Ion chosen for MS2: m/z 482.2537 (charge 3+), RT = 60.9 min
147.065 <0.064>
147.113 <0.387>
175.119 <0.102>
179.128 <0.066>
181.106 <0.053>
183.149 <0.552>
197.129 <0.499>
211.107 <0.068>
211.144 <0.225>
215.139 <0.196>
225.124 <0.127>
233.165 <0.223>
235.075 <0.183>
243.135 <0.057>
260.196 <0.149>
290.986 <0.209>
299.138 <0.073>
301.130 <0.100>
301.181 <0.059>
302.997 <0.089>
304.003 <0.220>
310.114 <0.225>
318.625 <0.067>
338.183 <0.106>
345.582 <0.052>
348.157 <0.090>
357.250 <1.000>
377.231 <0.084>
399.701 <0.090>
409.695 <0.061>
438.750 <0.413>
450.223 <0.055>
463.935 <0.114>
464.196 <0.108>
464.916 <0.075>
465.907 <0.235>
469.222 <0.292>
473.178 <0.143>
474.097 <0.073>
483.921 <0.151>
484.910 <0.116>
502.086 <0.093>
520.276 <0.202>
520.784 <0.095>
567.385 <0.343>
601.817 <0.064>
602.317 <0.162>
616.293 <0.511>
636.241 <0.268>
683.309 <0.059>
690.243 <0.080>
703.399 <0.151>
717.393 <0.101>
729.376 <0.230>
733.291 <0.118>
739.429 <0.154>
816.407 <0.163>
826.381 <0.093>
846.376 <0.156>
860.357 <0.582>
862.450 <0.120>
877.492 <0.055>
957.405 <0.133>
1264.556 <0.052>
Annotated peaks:
y1: 147.11
y3 2+: 179.13
a2: 215.14
b2-H2O: 225.12
b2: 243.14
y2: 260.20
internal-HGD: 310.11
y3: 357.25
y8 2+: 438.75
internal-YYH: 464.20
internal-YHGD: 473.18
y9 2+: 520.28
y5: 567.39
y10 2+: 601.82
y7: 739.43
b7-H2O: 860.36
b8-H2O: 957.41
ID: ELYYHGDPIPIK [99%]
Modifications: none
Theoretical neutral mass: 1443.7398 Da
Mass error: -0.4 ppm
Bond coverage: 8 of 11
Protein match: Arrestin 3b, retinal (X-arrestin) isoform X1 (arr3b, A0AC58H749)
Residues: 204-215
Order not fixed by the main ion series: E1-L2, G6-D7, P8-I9
Likely also present: M[+15.9949]SLFMYR (2+), giving y1 175.12, b2 235.08, y2 338.18, b3 348.16, y3 469.22, y4 616.29, y5 729.38, y6 816.41

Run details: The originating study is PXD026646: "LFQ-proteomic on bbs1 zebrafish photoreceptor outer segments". The sample is from Danio rerio. Recorded for this sample: material: photoreceptor outer segments (retina); genotype: wild type sibling; time: adult, 5 months; extract: sucrose gradient enriched outer segments. Digested with trypsin. Mass spectrometer: Q Exactive HF. Fragmentation method: HCD.